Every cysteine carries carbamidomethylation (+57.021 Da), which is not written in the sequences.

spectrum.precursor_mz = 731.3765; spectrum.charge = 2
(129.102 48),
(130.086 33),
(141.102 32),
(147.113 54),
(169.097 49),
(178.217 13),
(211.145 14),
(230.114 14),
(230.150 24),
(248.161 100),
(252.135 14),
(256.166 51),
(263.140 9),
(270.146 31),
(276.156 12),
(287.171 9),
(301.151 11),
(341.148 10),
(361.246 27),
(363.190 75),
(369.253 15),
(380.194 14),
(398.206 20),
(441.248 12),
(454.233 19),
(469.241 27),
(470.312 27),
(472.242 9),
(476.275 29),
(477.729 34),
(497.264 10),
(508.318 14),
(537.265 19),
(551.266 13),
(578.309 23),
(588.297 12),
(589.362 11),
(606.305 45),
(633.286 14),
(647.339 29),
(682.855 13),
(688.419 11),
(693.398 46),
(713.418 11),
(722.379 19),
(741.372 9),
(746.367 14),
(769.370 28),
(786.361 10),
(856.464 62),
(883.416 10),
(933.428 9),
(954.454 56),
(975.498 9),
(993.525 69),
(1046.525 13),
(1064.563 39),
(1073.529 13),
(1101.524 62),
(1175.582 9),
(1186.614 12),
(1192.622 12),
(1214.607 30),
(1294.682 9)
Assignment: PATQAHYGGAFLTK (99%)
Mods: none
Elemental formula: C67H100N18O19
From protein: Retinol dehydrogenase 5 (RDH5, Q92781)
Taxon: Homo sapiens
Order not fixed by the main ion series: none
Marked peaks: y2 at 248.161 | y9 at 993.525 | b11 at 1101.524 | y8 at 856.464 | b10 at 954.454 | y1 at 147.113 | b2 at 169.097 | y1-H2O at 129.102 | y7 at 693.398 | b6 at 606.305 | y10 at 1064.563 | b10 2+ at 477.729 | y1-NH3 at 130.086 | a2 at 141.102 | b3 at 270.146 | b12 at 1214.607 | y12 2+ at 647.339 | b7 at 769.370 | b5 at 469.241 | y3 at 361.246 | y2-H2O at 230.150 | a6 at 578.309 | b4 at 398.206 | p-H2O 2+ at 722.379 | internal TQ at 230.114 | y4 at 508.318 | b4-H2O at 380.194 | b3-H2O at 252.135 | y13 2+ at 682.855 | b11 2+ at 551.266 | a11 at 1073.529 | b6-H2O at 588.297 | a5 at 441.248 | a12 at 1186.614 | y11 at 1192.622 | internal ATQ at 301.151 | y9 2+ at 497.264 | b9 at 883.416 | a7 at 741.372 | y11-NH3 at 1175.582 | y9-H2O at 975.498

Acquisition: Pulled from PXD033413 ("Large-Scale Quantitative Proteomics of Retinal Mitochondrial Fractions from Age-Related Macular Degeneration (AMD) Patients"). Organism: Homo sapiens. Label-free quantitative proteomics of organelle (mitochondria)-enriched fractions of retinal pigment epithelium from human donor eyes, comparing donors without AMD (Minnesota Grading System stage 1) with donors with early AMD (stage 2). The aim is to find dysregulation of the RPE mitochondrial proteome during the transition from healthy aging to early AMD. Proteins were proteolysed with trypsin. Instrument | Orbitrap Fusion Lumos.